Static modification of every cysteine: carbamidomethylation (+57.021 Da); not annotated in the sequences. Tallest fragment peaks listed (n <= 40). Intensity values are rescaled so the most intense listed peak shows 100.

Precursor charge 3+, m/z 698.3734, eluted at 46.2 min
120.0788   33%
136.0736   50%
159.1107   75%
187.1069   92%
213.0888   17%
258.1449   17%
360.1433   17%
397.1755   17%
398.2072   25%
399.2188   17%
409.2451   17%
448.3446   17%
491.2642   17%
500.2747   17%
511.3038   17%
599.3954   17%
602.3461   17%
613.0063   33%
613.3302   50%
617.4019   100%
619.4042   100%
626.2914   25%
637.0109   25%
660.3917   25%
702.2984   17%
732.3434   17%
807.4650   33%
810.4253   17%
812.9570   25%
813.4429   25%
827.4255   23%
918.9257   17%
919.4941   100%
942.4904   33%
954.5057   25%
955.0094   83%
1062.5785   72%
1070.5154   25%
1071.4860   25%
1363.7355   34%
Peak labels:
ion	m/z
y3	398.2072
y4	511.3038
y8	1062.5785
y11	1363.7355
b2	187.1069
b3	258.1449
a2	159.1107
imm(F)	120.0788
imm(Y)	136.0736
Top candidate: SVAPDFLSTIFQYLIHNK (90%)
Elemental formula: C99H149N23O27
Monoisotopic mass: 2092.0993 Da
Intensity explained: 30%
Bonds covered: 6 of 17

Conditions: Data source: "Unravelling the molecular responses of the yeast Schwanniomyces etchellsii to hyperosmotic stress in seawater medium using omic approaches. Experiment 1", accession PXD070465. Conditions of this sample: organism: Schwanniomyces etchellsii; strain: CECT 11406; material: yeast cells. The protein sample was treated with trypsin for digestion. Mass spectrometer used: TripleTOF 6600+.